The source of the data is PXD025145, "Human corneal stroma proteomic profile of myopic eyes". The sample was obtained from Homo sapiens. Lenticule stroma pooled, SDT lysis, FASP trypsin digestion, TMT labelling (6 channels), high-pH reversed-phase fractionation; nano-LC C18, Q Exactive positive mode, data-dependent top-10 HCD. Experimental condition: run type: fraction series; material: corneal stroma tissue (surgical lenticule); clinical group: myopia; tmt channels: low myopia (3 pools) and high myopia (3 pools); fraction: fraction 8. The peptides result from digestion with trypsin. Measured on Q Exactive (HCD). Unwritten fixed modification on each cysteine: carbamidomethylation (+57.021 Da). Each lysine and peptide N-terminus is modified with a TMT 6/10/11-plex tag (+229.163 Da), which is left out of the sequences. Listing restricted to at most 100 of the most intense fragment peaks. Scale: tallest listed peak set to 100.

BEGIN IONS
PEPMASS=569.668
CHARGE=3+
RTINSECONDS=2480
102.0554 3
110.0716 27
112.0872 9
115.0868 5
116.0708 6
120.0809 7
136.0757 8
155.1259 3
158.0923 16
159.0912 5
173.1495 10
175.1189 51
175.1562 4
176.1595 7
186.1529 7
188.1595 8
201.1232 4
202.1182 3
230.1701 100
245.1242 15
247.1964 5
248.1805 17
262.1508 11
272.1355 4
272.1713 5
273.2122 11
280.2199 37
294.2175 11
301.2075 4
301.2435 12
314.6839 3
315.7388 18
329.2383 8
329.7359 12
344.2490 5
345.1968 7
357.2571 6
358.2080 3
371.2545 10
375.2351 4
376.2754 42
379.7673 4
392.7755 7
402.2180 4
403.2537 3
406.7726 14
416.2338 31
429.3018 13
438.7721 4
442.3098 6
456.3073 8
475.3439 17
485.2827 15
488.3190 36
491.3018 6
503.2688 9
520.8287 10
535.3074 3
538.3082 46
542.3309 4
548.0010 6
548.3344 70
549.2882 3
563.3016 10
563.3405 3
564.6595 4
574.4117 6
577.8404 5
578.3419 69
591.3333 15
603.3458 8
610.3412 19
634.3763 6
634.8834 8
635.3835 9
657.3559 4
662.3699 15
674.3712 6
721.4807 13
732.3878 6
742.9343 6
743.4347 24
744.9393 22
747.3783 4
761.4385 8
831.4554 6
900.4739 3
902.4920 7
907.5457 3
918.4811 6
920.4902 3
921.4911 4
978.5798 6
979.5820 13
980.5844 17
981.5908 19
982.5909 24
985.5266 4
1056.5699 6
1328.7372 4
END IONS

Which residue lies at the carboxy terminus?
That is arginine (R).

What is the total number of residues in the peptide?
11 amino acid residues.

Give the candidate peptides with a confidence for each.
KAM(ox)AVEDIISR (firm, 99%)

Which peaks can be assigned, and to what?
102.06 E immonium | 112.09 R-NH3 immonium | 158.09 y1-NH3 | 175.12 y1 | 230.17 tag ion | 245.12 y2-NH3 | 262.15 y2 | 294.22 b1(2+) | 329.74 b2(2+) | 358.21 y3-NH3 | 375.24 y3 | 403.25 b3(2+) | 416.23 y7(2+) | 438.77 b4(2+) | 488.32 y4 | 548.33 p-CH4SO(3+) | 603.35 y5 | 610.34 b7(2+) | 732.39 y6 | 831.46 y7 | 902.49 y8 | 985.53 y9-CH4SO | 1056.57 y10-CH4SO